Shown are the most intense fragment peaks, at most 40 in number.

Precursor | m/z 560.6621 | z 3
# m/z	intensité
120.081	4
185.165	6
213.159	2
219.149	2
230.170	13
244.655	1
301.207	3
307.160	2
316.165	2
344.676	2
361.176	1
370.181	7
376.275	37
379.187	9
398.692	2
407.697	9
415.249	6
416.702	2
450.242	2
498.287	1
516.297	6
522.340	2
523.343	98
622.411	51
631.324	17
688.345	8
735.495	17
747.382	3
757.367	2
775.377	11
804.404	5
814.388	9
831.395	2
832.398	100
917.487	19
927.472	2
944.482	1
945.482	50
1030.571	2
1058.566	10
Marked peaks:
376.275 → y1 +K[TMT6plex]
523.343 → y2 +F
622.411 → y3 +V
735.495 → y4 +L
301.207 → b1 +[TMT6plex]-A
415.249 → b2 +N
516.297 → b3 +T
631.324 → b4 +D
688.345 → b5 +G
775.377 → b6 +S
832.398 → b7 +G
945.482 → b8 +L
1058.566 → b9 +L
498.287 → b3-H2O
757.367 → b6-H2O
814.388 → b7-H2O
927.472 → b8-H2O
747.382 → a6
804.404 → a7
917.487 → a8
1030.571 → a9
185.165 → internal LV-CO
213.159 → internal LV
120.081 → imm. F
230.170 → whole tag
Proposed peptide: [TMT6plex]-ANTDGSGLLVFK[TMT6plex], 0.99
Modified residues: a TMT 6/10/11-plex tag on the N-terminus and a TMT 6/10/11-plex tag on K12
Theoretical neutral mass: 1678.9660 Da
Error: -0.9 ppm
Share of listed intensity explained: 91%
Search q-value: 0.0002
Order taken from the database: none

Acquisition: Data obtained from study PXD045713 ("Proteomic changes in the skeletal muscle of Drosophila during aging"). This one is from Drosophila melanogaster. The protein sample was treated with trypsin for digestion. Fragmentation by HCD; spectra measured on Orbitrap Fusion.